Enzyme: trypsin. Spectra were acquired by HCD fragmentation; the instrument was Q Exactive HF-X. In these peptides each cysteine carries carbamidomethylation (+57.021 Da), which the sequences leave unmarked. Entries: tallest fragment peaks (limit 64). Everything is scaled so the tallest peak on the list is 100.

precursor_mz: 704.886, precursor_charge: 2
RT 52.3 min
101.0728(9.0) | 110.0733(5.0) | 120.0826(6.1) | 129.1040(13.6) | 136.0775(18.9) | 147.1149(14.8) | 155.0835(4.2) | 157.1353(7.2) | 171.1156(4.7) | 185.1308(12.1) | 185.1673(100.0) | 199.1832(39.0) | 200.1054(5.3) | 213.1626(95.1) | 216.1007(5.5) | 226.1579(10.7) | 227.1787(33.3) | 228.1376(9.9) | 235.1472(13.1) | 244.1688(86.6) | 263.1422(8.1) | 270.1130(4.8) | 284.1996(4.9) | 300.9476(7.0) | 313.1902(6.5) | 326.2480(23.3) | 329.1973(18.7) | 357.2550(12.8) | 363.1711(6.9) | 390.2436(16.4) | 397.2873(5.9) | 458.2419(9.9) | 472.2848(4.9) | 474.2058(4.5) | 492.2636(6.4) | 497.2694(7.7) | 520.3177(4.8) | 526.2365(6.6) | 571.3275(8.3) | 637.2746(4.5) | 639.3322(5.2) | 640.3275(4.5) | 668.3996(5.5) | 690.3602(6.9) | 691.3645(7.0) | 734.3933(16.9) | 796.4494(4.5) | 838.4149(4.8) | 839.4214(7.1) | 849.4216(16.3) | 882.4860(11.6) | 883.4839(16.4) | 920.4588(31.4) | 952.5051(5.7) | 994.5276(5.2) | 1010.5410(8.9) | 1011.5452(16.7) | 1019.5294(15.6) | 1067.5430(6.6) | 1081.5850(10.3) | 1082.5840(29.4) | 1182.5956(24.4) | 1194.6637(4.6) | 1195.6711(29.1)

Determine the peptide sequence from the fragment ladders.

Precursor record: m/z 704.886 | charge 2+ | neutral mass 1407.757 Da.

y series, read from the C-terminus, starting from water plus a proton (19.018):
y? 329.1973: +310.1795 = a gap of unknown composition
y? 458.2419: +129.0446 = E
y? 571.3275: +113.0856 = L/I
y? 734.3933: +163.0658 = Y
y? 849.4216: +115.0283 = D
y? 920.4588: +71.0372 = A
y? 1019.5294: +99.0706 = V
y? 1182.5956: +163.0662 = Y
Step from the last y ion to MH+: 226.17 = a mass that would fit L/I + L/I

The b series is read from the N-terminus and starts from a proton (1.007):
b2 227.1787: +226.1714 = a mass that would fit L/I + L/I
b3 390.2436: +163.0649 = Y

These steps get as far as [226.1714]YVADYLE[310.1795], leaving the gaps open. Leu and Ile weigh the same, so both are written L.

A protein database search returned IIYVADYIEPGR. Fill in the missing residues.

The gap of 226.1714 is II, calculated 226.168.
The gap of 310.1795 is PGR, calculated 310.175.
The whole peptide comes to 1407.740 Da, against 1407.757 measured.

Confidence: 99%
Fragment annotation:
- 199.1832: a2+
- 227.1787: b2+
- 920.4588: y8+
- 1182.5956: y10+
- 136.0775: immonium Y
- 329.1973: y3+
- 734.3933: y6+
- 390.2436: b3+
- 849.4216: y7+
- 1019.5294: y9+
- 458.2419: y4+
- 571.3275: y5+
- 639.3322: y11-H2O++